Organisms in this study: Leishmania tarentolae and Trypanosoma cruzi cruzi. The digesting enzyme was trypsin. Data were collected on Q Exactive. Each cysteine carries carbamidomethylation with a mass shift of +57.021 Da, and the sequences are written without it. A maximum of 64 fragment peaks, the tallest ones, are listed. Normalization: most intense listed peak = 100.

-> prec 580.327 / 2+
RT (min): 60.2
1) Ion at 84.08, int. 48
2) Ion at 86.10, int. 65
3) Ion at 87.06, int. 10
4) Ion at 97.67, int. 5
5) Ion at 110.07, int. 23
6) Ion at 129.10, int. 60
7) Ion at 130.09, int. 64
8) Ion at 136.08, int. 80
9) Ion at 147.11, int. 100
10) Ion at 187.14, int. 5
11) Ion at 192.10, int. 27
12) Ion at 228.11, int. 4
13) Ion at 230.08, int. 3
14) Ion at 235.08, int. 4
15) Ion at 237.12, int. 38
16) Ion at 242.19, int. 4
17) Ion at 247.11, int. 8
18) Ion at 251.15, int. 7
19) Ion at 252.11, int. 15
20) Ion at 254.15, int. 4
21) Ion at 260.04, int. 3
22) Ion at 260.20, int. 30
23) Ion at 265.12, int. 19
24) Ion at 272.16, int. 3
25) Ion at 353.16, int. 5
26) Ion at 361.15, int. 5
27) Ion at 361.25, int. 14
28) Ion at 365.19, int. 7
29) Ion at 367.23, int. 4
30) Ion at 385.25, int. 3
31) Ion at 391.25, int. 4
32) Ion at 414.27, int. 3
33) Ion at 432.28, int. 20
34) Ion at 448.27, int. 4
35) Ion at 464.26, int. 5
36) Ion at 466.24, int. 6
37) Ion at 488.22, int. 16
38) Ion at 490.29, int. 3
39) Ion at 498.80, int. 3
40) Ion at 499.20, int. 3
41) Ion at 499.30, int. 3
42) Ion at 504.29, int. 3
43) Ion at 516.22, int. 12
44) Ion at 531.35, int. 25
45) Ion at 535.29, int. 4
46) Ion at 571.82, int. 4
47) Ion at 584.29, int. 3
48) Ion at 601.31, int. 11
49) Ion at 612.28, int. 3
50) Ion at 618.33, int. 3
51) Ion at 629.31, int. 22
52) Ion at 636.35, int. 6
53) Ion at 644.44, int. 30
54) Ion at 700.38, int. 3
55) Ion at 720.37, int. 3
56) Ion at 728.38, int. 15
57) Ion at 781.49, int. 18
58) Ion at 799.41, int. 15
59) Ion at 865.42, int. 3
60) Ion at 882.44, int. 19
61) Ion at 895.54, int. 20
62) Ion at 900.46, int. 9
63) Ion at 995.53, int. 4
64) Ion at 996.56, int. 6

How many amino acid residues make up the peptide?
It has 10 residues.

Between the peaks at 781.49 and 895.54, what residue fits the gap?
Measured gap 114.05 versus residue mass 114.04: a match to asparagine (N).

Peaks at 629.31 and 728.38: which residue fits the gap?
A difference of 99.07 is observed; it matches valine (V), residue mass 99.07.

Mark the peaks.
147.11,y1
260.20,y2
361.25,y3
432.28,y4
531.35,y5
644.44,y6
781.49,y7
391.25,y7²⁺
895.54,y8
448.27,y8²⁺
498.80,y9²⁺
265.12,b2
516.22,b4
629.31,b5
728.38,b6
799.41,b7
900.46,b8
129.10,y1-H2O
130.09,y1-NH3
242.19,y2-H2O
414.27,y4-H2O
490.29,y9-NH3²⁺
247.11,b2-H2O
361.15,b3-H2O
499.20,b4-NH3
612.28,b5-NH3
882.44,b8-H2O
995.53,b9-H2O
237.12,a2
488.22,a4
601.31,a5
700.38,a6
571.82,p-NH3²⁺
251.15,HL internal
252.11,NH internal
254.15,VAT-H2O internal
272.16,VAT internal
353.16,TNH internal
365.19,NHL internal
385.25,LVAT internal
464.26,NHLV internal
466.24,TNHL internal
84.08,immonium K-NH3
86.10,immonium L/I
87.06,immonium N
110.07,immonium H
136.08,immonium Y
499.30,y9²⁺ M+1

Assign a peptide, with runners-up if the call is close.
1. YTNHLVATLK (prob. 99%)